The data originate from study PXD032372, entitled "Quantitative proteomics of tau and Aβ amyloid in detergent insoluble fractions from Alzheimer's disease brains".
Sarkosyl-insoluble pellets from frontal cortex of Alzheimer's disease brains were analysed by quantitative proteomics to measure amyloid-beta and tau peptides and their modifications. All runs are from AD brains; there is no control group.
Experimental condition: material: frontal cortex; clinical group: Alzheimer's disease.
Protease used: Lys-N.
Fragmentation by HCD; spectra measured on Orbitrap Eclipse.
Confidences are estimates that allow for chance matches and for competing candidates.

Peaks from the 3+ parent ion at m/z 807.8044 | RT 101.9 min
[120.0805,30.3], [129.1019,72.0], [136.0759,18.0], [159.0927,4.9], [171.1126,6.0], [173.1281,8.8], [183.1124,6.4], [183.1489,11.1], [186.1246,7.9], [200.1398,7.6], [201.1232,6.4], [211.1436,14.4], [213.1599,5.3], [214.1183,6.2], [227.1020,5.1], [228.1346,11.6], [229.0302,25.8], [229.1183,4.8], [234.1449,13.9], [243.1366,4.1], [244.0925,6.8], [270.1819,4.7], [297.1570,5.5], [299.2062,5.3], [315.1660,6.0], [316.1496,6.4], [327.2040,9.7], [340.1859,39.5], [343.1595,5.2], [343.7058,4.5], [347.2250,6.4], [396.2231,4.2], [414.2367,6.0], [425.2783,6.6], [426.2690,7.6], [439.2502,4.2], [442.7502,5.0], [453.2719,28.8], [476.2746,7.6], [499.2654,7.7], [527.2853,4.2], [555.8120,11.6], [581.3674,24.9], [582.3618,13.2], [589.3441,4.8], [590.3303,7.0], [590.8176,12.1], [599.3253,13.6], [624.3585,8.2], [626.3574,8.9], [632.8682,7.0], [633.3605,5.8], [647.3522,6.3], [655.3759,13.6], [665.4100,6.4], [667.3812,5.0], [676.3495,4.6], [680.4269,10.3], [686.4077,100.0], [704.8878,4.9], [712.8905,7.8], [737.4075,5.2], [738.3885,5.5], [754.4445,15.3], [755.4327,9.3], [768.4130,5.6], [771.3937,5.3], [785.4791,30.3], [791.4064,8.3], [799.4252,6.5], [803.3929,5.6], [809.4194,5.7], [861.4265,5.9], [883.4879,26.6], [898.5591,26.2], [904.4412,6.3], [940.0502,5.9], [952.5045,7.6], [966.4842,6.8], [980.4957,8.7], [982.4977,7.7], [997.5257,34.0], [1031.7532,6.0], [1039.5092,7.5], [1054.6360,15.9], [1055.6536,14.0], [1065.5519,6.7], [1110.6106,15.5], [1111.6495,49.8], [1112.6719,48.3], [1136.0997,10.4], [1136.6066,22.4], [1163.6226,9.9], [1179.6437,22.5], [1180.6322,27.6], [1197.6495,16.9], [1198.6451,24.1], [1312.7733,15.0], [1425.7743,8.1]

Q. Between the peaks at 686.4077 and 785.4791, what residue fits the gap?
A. The residue matching the gap of 99.0714 is valine (V), residue mass 99.0684.

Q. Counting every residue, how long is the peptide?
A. 23 amino acid residues.

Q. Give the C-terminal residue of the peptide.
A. The residue is serine (S).

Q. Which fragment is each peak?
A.
234.14,y2
347.23,y3
476.27,y4
589.34,y5
686.41,y6
343.71,y6 2+
785.48,y7
898.56,y8
1054.64,y10
414.24,b4
655.38,b6
754.44,b7
883.49,b8
997.53,b9
499.27,b9 2+
1110.61,b10
555.81,b10 2+
1197.65,b11
599.33,b11 2+
712.89,b14 2+
396.22,b4-H2O
737.41,b7-NH3
980.50,b9-NH3
1179.64,b11-H2O
1180.63,b11-NH3
590.33,b11-H2O 2+
590.82,b11-NH3 2+
647.35,b12-NH3 2+
214.12,int. GGV
228.13,int. IGG
270.18,int. GVL
297.16,int. NIS-H2O
315.17,int. NIS
327.20,int. IGGV
340.19,int. PLE
343.16,int. VEN
453.27,int. PLEL
527.29,int. PSTLQ
581.37,int. PLELK
1198.65,b11 M+1

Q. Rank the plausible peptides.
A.
1) KPSTLQVENISIGGVLVPLELKS (confident)